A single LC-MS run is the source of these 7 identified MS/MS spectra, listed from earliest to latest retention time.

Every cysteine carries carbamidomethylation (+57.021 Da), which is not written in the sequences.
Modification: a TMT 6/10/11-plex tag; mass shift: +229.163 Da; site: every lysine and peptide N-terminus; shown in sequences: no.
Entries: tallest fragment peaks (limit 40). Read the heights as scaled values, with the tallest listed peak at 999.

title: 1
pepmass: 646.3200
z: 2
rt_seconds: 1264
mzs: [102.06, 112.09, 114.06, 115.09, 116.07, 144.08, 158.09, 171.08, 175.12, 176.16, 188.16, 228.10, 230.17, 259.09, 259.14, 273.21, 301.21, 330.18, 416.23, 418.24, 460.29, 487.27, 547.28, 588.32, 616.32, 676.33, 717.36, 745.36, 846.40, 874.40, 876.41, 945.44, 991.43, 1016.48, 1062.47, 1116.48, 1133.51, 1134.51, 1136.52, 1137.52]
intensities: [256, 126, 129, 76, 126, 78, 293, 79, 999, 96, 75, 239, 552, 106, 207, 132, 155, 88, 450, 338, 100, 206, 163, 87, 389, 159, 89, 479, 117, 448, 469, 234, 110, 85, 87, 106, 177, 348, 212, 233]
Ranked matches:
1) ADAEEEAATR, high, 99%
Protein: Cytoplasmic dynein 1 intermediate chain 2 (Dync1i2, O88487) | Location: 600-609
Fragment annotation: 102.06 immonium E, 112.09 immonium R-17, 158.09 y1-17, 175.12 y1, 230.17 intact tag, 259.09 internal EE, 259.14 y2-17, 273.21 a1, 301.21 b1, 330.18 y3-17, 416.23 b2, 418.24 y4, 487.27 b3, 547.28 y5, 588.32 a4, 616.32 b4, 676.33 y6, 717.36 a5, 745.36 b5, 846.40 a6, 874.40 b6, 876.41 y8, 945.44 b7, 991.43 y9, 1016.48 b8

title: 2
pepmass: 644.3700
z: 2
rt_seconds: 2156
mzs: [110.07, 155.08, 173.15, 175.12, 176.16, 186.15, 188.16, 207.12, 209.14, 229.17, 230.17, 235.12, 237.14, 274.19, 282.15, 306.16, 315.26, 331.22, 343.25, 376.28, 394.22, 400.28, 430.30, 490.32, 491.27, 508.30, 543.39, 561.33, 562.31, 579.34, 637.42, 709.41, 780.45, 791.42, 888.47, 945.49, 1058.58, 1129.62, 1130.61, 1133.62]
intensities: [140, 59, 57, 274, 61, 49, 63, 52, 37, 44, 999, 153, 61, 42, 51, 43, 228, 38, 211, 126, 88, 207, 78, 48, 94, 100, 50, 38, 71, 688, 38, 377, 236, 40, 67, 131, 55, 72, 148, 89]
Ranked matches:
1) LGPPDAPHVR, fairly high, 90%
Protein: Obscurin (Obscn, A2AAJ9) | Location: 149-158
Fragment annotation: 110.07 immonium H, 155.08 internal GP, 175.12 y1, 207.12 internal PH-28, 209.14 internal HV-28, 230.17 intact tag, 235.12 internal PH, 237.14 internal HV, 274.19 y2, 306.16 internal APH, 315.26 a1, 343.25 b1, 394.22 y3-17, 400.28 b2, 491.27 y4-17, 508.30 y4, 562.31 y5-17, 579.34 y5, 709.41 b5, 780.45 b6, 791.42 y7, 888.47 y8, 945.49 y9

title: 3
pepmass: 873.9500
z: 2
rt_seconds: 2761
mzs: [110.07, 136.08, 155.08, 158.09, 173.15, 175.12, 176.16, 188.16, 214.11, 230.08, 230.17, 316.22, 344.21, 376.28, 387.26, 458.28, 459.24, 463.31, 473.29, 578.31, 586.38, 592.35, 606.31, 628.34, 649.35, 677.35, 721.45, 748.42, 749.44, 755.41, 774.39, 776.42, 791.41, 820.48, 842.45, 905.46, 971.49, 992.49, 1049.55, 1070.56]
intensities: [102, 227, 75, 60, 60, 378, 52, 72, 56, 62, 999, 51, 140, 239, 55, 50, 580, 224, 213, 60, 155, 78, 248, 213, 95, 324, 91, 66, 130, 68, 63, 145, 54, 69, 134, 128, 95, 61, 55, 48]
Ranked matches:
1) NDFAVESYESK, fairly high, 90%
Protein: Protein Niban 1 (Niban1, Q3UW53) | Location: 95-105
Fragment annotation: 136.08 immonium Y, 230.17 intact tag, 316.22 a1, 344.21 b1, 376.28 y1, 459.24 b2, 463.31 y2, 578.31 a3, 592.35 y3, 606.31 b3, 649.35 a4, 677.35 b4, 748.42 a5, 755.41 y4, 776.42 b5, 842.45 y5, 905.46 b6, 971.49 y6, 992.49 b7, 1070.56 y7

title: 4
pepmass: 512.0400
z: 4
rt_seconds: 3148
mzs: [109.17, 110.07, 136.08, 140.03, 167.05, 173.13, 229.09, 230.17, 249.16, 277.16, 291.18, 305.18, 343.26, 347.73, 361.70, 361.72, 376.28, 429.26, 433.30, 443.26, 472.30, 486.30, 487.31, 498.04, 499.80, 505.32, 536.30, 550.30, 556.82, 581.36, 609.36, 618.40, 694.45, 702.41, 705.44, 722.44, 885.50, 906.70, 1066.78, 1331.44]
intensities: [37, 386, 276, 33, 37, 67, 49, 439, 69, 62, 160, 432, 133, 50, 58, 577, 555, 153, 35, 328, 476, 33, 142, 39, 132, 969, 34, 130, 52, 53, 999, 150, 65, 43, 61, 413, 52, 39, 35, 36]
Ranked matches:
1) LEHLYLNNNSIEK, fairly high, 90%
Protein: Prolargin (Prelp, Q9JK53) | Location: 309-321
Fragment annotation: 110.07 immonium H, 136.08 immonium Y, 229.09 internal NN, 230.17 intact tag, 249.16 internal LY-28, 277.16 internal LY, 305.18 b3^2+, 343.26 b1, 361.72 b4^2+, 376.28 y1, 443.26 b5^2+, 472.30 b2, 487.31 y2-18, 499.80 b6^2+, 505.32 y2, 556.82 b7^2+, 581.36 a3, 609.36 b3, 618.40 y3, 694.45 a4, 705.44 y4, 722.44 b4, 885.50 b5

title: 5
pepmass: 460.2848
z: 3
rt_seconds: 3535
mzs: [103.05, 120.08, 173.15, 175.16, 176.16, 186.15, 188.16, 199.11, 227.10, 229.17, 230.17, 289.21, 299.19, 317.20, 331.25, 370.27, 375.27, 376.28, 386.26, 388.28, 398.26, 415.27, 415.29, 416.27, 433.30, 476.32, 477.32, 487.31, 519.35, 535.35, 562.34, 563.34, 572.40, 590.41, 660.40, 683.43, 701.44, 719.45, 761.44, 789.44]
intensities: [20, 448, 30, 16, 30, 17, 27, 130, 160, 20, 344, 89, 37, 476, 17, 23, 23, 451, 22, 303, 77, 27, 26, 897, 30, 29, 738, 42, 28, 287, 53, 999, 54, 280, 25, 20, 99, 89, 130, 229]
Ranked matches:
1) SVFPELTK, high, 99%
Protein: Titin (Ttn, A2ASS6) | Location: 34272-34279
Fragment annotation: 120.08 immonium F, 199.11 internal PE-28, 227.10 internal PE, 230.17 intact tag, 289.21 a1, 317.20 b1, 376.28 y1, 388.28 a2, 398.26 b2-18, 416.27 b2, 477.32 y2, 535.35 a3, 563.34 b3, 572.40 y3-18, 590.41 y3, 660.40 b4, 701.44 y4-18, 719.45 y4, 761.44 a5, 789.44 b5

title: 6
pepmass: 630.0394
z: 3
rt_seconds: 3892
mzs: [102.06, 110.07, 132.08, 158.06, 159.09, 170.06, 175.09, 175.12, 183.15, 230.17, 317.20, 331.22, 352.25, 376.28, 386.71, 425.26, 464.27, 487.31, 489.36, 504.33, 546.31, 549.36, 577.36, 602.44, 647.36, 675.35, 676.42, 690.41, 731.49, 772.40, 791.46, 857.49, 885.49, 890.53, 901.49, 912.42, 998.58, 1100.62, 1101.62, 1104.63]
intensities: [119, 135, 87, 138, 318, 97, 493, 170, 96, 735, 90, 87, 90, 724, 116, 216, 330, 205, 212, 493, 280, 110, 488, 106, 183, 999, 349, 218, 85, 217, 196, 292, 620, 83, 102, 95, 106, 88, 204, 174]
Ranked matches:
1) TSQEPLIVTWQK, high, 99%
Protein: OX-2 membrane glycoprotein (Cd200, O54901) | Location: 55-66
Fragment annotation: 102.06 immonium E, 159.09 immonium W, 230.17 intact tag, 331.22 b1, 376.28 y1, 487.31 y2-17, 504.33 y2, 546.31 b3, 647.36 a4, 675.35 b4, 690.41 y3, 772.40 b5, 791.46 y4, 857.49 a6, 885.49 b6, 890.53 y5, 998.58 b7

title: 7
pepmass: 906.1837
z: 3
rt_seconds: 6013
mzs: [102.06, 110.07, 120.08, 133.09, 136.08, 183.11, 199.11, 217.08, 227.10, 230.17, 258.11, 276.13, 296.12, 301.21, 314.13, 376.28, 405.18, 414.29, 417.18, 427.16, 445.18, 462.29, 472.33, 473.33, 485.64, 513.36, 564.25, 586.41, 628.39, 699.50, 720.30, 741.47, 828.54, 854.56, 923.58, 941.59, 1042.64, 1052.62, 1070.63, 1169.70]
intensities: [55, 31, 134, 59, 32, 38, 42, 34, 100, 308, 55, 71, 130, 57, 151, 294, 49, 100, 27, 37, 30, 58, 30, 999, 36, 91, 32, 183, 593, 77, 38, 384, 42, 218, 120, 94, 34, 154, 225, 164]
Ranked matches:
1) ALVDILSEVPESMFQEILPK, high, 99%
Protein: Myb-binding protein 1A (Mybbp1a, Q7TPV4) | Location: 178-197
Fragment annotation: 102.06 immonium E, 120.08 immonium F, 199.11 internal PE-28, 217.08 internal SE, 227.10 internal PE, 230.17 intact tag, 258.11 internal QE, 276.13 internal FQ, 296.12 internal PES-18, 301.21 b1, 314.13 internal PES, 376.28 y1, 405.18 internal FQE, 414.29 b2, 445.18 internal PESM, 473.33 y2, 513.36 b3, 586.41 y3, 628.39 b4, 699.50 y4, 720.30 internal PESMFQ, 741.47 b5, 828.54 y5, 854.56 b6, 923.58 b7-18, 941.59 b7, 1042.64 a8, 1052.62 b8-18, 1070.63 b8, 1169.70 b9

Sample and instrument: Source organism: Mus musculus. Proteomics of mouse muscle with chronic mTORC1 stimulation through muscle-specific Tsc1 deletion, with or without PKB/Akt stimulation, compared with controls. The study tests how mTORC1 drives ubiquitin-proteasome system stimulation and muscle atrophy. Sample conditions: material: skeletal muscle. The protein sample was treated with trypsin for digestion. Spectra were acquired on Q Exactive HF.